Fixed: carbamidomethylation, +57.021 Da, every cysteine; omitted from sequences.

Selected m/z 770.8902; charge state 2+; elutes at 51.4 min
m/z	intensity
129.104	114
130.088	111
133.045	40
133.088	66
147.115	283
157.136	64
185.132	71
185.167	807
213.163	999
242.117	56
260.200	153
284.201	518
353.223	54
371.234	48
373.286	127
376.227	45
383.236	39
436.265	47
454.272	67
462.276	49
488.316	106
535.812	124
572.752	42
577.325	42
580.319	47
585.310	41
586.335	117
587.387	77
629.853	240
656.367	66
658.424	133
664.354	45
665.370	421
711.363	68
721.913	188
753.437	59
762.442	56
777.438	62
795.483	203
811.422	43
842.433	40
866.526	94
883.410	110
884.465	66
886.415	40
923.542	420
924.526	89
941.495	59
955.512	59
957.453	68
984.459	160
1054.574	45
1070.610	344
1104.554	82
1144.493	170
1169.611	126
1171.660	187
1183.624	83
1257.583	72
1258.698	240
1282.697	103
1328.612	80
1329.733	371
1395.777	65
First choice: VLALCTGDMGFSAAK
ID confidence: 99%
Modified residues: only the fixed ones
Precursor mass error: +15.1 ppm
Share of listed intensity explained: 40%
Bond coverage: 9 of 14
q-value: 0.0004
Protein: Serine--tRNA ligase (serS, A0AAW8RA39)
Protein positions: 319-333
Organism: Carnobacterium divergens
Measured neutral mass: 1539.766 Da
What each peak is: 147.115: y1 | 376.227: y4 | 580.319: y6 | 711.363: y7 | 883.410: y9 | 984.459: y10 | 1144.493: y11 | 572.752: y11²⁺ | 1257.583: y12 | 1328.612: y13 | 213.163: b2 | 284.201: b3 | 129.104: y1-H2O | 130.088: y1-NH3 | 185.167: a2 | 133.045: immonium C(cam)
Likely co-fragmented peptide: VLASTFGAHAVDLLK [z=2] - 260.200: y2 | 371.234: b4 | 373.286: y3 | 488.316: y4 | 587.387: y5 | 658.424: y6 | 795.483: y7 | 866.526: y8 | 923.542: y9 | 955.512: b10 | 1070.610: y10 | 1169.611: b12 | 1171.660: y11 | 1258.698: y12 | 1282.697: b13 | 1329.733: y13 | 1395.777: b14

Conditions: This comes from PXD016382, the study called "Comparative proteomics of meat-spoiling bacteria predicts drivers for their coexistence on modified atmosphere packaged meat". Conditions of this sample: material: bacterial cells; medium: meat simulation medium; time: exponential growth phase. The enzyme used for digestion was trypsin. Spectra were acquired by HCD fragmentation; the instrument was Q Exactive HF-X.